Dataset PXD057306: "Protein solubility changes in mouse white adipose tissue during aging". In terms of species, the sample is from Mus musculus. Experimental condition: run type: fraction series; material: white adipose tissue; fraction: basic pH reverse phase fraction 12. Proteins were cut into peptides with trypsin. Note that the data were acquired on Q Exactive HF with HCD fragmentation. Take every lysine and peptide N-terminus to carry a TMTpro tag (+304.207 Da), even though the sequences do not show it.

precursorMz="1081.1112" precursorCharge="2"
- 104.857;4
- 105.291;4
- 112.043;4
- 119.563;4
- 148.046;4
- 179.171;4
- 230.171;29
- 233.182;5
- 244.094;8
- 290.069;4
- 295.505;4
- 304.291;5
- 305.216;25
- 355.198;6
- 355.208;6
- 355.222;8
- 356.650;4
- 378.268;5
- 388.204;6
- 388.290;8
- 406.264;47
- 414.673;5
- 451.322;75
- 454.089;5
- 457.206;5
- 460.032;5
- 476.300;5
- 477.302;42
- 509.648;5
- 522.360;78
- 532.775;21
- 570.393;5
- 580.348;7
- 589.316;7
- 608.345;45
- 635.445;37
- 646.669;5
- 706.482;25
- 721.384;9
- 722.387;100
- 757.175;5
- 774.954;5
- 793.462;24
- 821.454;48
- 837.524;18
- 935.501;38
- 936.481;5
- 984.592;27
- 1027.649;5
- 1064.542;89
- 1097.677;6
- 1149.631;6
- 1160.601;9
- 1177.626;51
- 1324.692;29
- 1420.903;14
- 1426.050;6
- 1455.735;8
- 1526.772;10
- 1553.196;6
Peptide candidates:
1) TAMNVNEIFMAIAK - very strong
PTMs: only the fixed ones
Chemical formula: C84[13C]14H163N19[15N]4O26S2
Calculated mass: 2160.1932 Da
Error: +6.8 ppm
Share of listed intensity explained: 79%
Bonds covered: 13 of 13
Source protein: Ras-related protein Rab-5C (Rab5c, P35278)
Protein's organism: Mus musculus
Measured neutral mass: 2160.208 Da
Order not shown by the fragments: none
Marked peaks:
- y1 +K, 451.322
- y2 +A, 522.360
- y3 +I, 635.445
- y4 +A, 706.482
- y5 +M, 837.524
- y6 +F, 984.592
- y7 +I, 1097.677
- b1 +T, 406.264
- b2 +A, 477.302
- b3 +M, 608.345
- b4 +N, 722.387
- b5 +V, 821.454
- b6 +N, 935.501
- b7 +E, 1064.542
- b8 +I, 1177.626
- b9 +F, 1324.692
- b10 +M, 1455.735
- b11 +A, 1526.772
- b8-17, 1160.601
- a1, 378.268
- a3, 580.348
- a5, 793.462
- a8, 1149.631
- internal-NE, 244.094
- internal-NVNE, 457.206
- tag ion, 305.216